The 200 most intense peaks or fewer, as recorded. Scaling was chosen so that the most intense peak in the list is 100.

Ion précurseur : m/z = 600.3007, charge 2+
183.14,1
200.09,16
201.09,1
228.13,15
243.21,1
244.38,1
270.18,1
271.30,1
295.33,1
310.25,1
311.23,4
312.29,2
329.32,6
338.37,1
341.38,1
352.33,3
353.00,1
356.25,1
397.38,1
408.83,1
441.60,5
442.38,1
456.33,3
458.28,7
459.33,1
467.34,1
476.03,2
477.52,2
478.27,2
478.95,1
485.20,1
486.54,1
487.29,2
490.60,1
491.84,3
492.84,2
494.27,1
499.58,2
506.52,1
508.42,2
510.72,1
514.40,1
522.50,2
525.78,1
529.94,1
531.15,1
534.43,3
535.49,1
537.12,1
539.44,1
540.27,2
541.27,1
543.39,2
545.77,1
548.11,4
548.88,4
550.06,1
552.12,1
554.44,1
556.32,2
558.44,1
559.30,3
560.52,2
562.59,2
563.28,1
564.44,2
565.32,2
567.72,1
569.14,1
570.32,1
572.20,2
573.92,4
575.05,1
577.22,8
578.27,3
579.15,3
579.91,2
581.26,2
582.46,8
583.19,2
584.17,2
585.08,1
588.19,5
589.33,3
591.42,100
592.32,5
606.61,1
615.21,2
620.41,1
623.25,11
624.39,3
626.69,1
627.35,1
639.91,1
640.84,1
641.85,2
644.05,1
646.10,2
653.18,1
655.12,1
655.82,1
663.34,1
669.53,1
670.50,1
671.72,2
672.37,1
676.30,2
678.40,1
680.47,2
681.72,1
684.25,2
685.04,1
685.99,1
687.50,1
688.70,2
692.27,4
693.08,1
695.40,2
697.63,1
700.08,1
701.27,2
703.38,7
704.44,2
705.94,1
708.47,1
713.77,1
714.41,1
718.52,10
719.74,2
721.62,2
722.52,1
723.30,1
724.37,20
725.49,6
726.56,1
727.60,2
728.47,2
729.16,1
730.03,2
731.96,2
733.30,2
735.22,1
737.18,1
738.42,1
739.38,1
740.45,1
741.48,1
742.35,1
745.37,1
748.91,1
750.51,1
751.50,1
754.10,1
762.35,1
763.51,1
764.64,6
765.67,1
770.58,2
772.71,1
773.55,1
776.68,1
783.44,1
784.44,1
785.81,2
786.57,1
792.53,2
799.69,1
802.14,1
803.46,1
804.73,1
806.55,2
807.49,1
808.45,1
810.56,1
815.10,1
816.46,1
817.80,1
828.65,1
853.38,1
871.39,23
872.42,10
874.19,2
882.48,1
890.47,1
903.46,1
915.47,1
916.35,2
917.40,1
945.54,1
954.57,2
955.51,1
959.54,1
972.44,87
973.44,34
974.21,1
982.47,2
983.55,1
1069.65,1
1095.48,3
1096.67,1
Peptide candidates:
#1 NITFTPESYK (99%)
Formula: C55H82N12O18
Theoretical neutral mass: 1198.5870 Da
Precursor mass error: -0.1 ppm
Bond coverage: 4 of 9
Measured neutral mass: 1198.587 Da
Order taken from the database: N1-I2, P6-K10
Matched peaks: 591.42 = prec-H2O²⁺ | 972.44 = y8 | 973.44 = y8 isotope | 871.39 = y7 | 724.37 = y6 | 200.09 = a2 | 228.13 = b2 | 623.25 = y5 | 577.22 = b5 | 458.28 = b4-H2O | 725.49 = y6 isotope | 311.23 = b3-H2O | 624.39 = y5 isotope | 559.30 = b5-H2O | 578.27 = b5 isotope | 459.33 = b4-H2O isotope

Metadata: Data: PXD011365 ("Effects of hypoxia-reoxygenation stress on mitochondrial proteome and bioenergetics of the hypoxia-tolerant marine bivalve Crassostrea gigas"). The sample was prepared from Magallana gigas. Sample details: material: gill mitochondria; extract: phosphoprotein-enriched mitochondrial proteins. Digested with trypsin. Fragment tolerance: 0.5 m/z.